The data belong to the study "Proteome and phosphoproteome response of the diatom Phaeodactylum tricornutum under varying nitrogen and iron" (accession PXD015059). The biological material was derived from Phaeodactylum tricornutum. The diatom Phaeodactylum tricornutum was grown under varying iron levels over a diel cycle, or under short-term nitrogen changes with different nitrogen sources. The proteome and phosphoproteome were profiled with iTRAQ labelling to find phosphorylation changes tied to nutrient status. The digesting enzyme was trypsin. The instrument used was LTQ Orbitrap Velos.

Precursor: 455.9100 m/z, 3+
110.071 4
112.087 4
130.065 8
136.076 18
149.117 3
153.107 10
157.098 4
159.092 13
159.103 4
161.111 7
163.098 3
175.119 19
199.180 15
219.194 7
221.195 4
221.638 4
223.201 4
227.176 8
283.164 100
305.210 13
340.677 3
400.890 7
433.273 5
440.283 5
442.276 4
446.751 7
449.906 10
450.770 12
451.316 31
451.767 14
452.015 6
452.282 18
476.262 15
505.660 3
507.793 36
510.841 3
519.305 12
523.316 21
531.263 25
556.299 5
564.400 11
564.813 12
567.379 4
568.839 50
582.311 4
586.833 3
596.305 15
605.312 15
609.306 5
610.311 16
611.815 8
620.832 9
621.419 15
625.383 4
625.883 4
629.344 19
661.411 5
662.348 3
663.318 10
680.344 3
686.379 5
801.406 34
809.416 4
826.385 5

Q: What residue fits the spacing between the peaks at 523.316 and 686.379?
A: Measured gap 163.063 versus residue mass 163.063: a match to tyrosine (Y).

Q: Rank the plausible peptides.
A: [+304.2054]-FAYDSFRR 95%

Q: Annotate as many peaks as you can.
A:
112.087: Imm-R-NH3
136.076: Imm-Y
175.119: y1
283.164: y4++
305.210: tag ion
340.677: y5++
449.906: p-H2O+++
452.282: b1
523.316: b2
596.305: b7++
663.318: y5-NH3
680.344: y5
686.379: b3
801.406: b4
826.385: y6-NH3